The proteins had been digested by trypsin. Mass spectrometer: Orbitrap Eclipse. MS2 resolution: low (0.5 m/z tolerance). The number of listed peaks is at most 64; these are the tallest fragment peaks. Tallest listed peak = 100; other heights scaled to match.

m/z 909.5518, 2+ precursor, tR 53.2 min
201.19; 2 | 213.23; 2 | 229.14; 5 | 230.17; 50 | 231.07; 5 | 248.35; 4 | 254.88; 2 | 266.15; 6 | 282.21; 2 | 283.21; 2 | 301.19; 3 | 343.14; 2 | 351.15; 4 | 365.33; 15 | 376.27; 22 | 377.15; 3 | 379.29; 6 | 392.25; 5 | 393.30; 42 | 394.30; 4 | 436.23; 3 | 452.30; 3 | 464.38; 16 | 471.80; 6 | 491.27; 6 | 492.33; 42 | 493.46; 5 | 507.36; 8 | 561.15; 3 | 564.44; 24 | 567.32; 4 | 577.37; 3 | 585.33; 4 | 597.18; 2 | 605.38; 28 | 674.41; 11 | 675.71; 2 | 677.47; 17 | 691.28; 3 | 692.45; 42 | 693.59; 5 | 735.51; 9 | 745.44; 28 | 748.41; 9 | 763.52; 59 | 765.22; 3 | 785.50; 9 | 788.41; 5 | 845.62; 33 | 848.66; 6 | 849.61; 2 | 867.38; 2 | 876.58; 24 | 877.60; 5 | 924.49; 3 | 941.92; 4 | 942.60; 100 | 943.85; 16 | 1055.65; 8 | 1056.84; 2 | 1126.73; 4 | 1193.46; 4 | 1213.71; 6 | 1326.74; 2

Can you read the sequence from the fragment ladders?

Since the precursor at m/z 909.5518 has charge 2+, its neutral mass is 1817.089 Da.

The y series is read from the C-terminus and starts from water plus a proton (19.018):
y1 376.27: +357.25 = K(+229.16)
y2 507.36: +131.09 = M
y3 564.44: +57.08 = G
y4 677.47: +113.03 = L/I
y5 748.41: +70.94 = A
y6 845.62: +97.21 = P
y7 942.60: +96.98 = P
y8 1055.65: +113.05 = L/I
y9 1126.73: +71.08 = A
y10 1213.71: +86.98 = S
y11 1326.74: +113.03 = L/I
Final y -> MH+: 491.36 = a mass that would fit D + F, or D + M(+15.99), or M + M, or V + Y, after taking off the terminal +229.16

b ladder, starting at 1.007 for a proton, read from the N-terminus:
b1 393.30: +392.29 = Y with the terminal +229.16
b2 492.33: +99.03 = V
b3 605.38: +113.05 = L/I
b4 692.45: +87.07 = S
b5 763.52: +71.07 = A
b6 876.58: +113.06 = L/I

With a calculated mass of 1817.089 Da, [+229.1629]-YVISAIPPALGMK[+229.1629] is the matched peptide. The steps do not tell L from I, so the letters chosen there are not shown by the ladders.

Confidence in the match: 0.99
Peak identities: 365.33 a1, 376.27 y1, 377.15 y1 M+1, 393.30 b1, 394.30 b1 M+1, 464.38 a2, 471.80 y7 2+, 492.33 b2, 493.46 b2 M+1, 507.36 y2, 564.44 y3, 577.37 a3, 605.38 b3, 674.41 b4-H2O, 677.47 y4, 692.45 b4, 693.59 b4 M+1, 735.51 a5, 745.44 b5-H2O, 748.41 y5, 763.52 b5, 845.62 y6, 848.66 a6, 876.58 b6, 877.60 b6 M+1, 942.60 y7, 1055.65 y8, 1056.84 y8 M+1, 1126.73 y9, 1213.71 y10, 1326.74 y11